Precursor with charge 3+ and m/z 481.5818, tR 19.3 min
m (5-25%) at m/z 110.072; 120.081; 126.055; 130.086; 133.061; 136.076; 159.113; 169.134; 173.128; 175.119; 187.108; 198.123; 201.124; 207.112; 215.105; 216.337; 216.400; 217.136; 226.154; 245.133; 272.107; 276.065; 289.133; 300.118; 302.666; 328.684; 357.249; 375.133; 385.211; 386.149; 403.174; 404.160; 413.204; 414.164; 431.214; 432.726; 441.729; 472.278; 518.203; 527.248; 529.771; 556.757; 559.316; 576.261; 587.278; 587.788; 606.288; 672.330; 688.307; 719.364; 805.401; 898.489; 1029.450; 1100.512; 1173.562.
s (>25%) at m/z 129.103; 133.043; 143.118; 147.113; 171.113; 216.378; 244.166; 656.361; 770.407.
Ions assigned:
129.103 → y1-H2O
130.086 → y1-NH3
133.043 → imm(C(cam))
143.118 → a2
147.113 → y1
171.113 → b2
187.108 → VD-CO internal
215.105 → VD internal
226.154 → y2-H2O
244.166 → y2
276.065 → DC(cam) internal
289.133 → C(cam)K internal
300.118 → PSD internal
328.684 → y6++
357.249 → y3
375.133 → VDC(cam) internal
385.211 → b4
403.174 → C(cam)KN internal
404.160 → DC(cam)K internal
413.204 → PSDL internal
414.164 → NPSD internal
472.278 → y4
518.203 → DC(cam)KN internal
529.771 → y9++
559.316 → y5
587.278 → y10++
656.361 → y6
672.330 → y12++
770.407 → y7
898.489 → y8
1173.562 → y10
Call: VAVDC(cam)KNPSDLPK
How sure: confident, 99%
Runners-up: nothing close
Mods: carbamidomethylation on C5; Molecular formula: C61H103N17O21S; Calculated mass: 1441.7235 Da; Bonds covered: 12 of 12; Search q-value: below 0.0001; Protein: Elongation factor 2 (EmuJ_000865300, A0A068Y960); Order not fixed by the main ion series: none

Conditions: Organism: Echinococcus multilocularis. The sample: material: metacestode vesicle tissue; method: nanoLC C18, Q Exactive, data-dependent label-free. Protease for the digest: trypsin. Fragmentation by HCD.